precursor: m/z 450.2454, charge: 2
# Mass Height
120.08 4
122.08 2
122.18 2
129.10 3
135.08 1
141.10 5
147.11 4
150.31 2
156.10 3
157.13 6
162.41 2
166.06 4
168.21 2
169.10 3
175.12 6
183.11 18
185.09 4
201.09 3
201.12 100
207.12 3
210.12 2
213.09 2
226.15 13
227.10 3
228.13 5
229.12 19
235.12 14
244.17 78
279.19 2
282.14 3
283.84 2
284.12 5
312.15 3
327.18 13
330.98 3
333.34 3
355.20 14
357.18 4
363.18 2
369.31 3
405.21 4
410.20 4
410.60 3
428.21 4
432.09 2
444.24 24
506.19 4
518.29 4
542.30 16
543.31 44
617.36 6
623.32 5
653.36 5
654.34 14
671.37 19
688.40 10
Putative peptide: DLQVAEPK - 0.99
Molecular formula: C39H66N10O14; Theoretical neutral mass: 898.4760 Da; Bond coverage: 5 of 7; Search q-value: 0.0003; Species: Candidatus Thiodictyon
Matched peaks: {"147.11": "y1", "244.17": "y2", "444.24": "y4", "543.31": "y5", "671.37": "y6", "229.12": "b2", "357.18": "b3", "129.10": "y1-H2O", "226.15": "y2-H2O", "355.20": "y3-H2O", "653.36": "y6-H2O", "654.34": "y6-NH3", "327.18": "y6-H2O++", "201.12": "a2", "201.09": "internal AE", "227.10": "internal EP", "228.13": "internal QV", "428.21": "internal QVAE"}

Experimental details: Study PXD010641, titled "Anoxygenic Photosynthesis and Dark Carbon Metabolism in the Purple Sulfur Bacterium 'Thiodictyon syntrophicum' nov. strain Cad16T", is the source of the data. Biological source: Candidatus Thiodictyon syntrophicum str. Cad16. Proteolytic enzyme: trypsin. Setup: Q Exactive, HCD.